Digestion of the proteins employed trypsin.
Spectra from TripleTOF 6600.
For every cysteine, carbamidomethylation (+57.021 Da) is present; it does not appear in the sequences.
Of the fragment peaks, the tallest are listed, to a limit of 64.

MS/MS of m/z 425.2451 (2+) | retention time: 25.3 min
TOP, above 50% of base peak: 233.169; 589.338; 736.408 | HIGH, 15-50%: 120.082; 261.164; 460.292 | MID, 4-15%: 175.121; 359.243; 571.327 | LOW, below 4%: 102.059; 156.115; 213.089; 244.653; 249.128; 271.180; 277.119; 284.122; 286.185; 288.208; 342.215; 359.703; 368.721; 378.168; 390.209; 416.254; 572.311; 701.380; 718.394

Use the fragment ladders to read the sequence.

Precursor at m/z 425.2451 and 2+, hence neutral mass 848.476 Da.

The y series goes from the C-terminus, and its starting value is water plus a proton (19.018):
y1 175.121: +156.103 = R
y2 288.208: +113.087 = L/I
y3 359.243: +71.035 = A
y4 460.292: +101.049 = T
y5 589.338: +129.046 = E
y6 736.408: +147.070 = F
The whole peptide (MH+) lies 113.07 above the last y ion, matching L/I

Series: b; read from: N-terminus; start: a proton (1.007):
b2 261.164: +260.157 = a gap (could be F + L/I, in either order)
b3 390.209: +129.045 = E

Peptide: LFETALR | calculated mass: 848.476 Da. The steps do not tell L from I, so the letters chosen there are not shown by the ladders.

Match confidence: 99%
Ion assignments:
y1	175.121
y2	288.208
y3	359.243
y4	460.292
y5	589.338
y6	736.408
b2	261.164
b3	390.209
y2-17	271.180
y3-17	342.215
y5-18	571.327
y5-17	572.311
y6-18	718.394
y6-18(2+)	359.703
a2	233.169
internal FE-28	249.128
internal FE	277.119
internal FET	378.168
Imm-F	120.082